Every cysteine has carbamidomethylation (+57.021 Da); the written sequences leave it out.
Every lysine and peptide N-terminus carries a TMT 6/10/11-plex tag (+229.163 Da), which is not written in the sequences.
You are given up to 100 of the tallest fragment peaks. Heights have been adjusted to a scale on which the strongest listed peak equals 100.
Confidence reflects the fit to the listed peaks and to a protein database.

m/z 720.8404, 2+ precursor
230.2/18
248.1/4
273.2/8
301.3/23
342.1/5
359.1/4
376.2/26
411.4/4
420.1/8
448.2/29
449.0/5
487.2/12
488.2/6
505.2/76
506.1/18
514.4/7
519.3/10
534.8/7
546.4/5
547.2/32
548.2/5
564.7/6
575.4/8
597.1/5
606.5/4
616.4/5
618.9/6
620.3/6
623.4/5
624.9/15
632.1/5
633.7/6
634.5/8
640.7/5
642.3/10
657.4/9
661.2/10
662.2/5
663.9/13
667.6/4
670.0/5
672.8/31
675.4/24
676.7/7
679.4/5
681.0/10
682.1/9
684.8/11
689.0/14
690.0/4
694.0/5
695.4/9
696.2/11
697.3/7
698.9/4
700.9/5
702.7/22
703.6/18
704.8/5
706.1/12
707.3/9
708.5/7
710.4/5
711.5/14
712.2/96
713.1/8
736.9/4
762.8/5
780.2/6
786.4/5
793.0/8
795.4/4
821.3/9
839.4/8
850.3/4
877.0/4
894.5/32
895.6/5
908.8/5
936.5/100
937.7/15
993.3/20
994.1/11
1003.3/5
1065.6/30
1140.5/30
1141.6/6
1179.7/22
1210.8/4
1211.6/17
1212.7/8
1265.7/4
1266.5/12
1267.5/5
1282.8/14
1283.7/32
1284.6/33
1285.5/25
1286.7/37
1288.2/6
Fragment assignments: {"376.2": "y3", "505.2": "y4", "620.3": "y5", "780.2": "y6", "894.5": "y7", "993.3": "y8", "1140.5": "y9", "301.3": "b1", "448.2": "b2", "547.2": "b3", "661.2": "b4", "821.3": "b5", "936.5": "b6", "1065.6": "b7", "1179.7": "b8", "1266.5": "b9", "359.1": "y3-NH3", "487.2": "y4-H2O", "273.2": "a1", "519.3": "a3", "712.2": "precursor-H2O++", "449.0": "b2 isotope", "506.1": "y4 isotope", "548.2": "b3 isotope", "895.6": "y7 isotope", "937.7": "b6 isotope", "1141.6": "y9 isotope", "1267.5": "b9 isotope"}
Peptide candidates:
1. AFVNCDENSR, near certain
Mods: only the fixed ones; Elemental formula: C56[13C]4H94N17[15N]O21S; Precursor mass error: -0.3 ppm; Explained intensity: 49%; Bond coverage: 9 of 9; Source protein: Polymeric immunoglobulin receptor (PIGR, P01833); Protein positions: 516-525; Measured neutral mass: 1439.666 Da; Stretches of unproven order: none

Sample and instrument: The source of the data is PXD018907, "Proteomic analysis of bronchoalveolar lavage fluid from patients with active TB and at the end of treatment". The origin of the sample is Homo sapiens. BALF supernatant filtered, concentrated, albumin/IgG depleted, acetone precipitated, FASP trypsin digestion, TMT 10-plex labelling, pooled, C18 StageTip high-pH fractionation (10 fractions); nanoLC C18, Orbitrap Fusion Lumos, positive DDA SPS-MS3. Experimental condition: material: bronchoalveolar lavage fluid supernatant; mixed groups: active TB pretreatment and end of treatment in one TMT set; extract: albumin and IgG depleted, C18 StageTip fractionated peptides; fraction: fraction 8. Digestion enzyme: trypsin. Recorded with CID fragmentation (instrument: Orbitrap Fusion Lumos). MS2 resolution: low (0.5 m/z tolerance).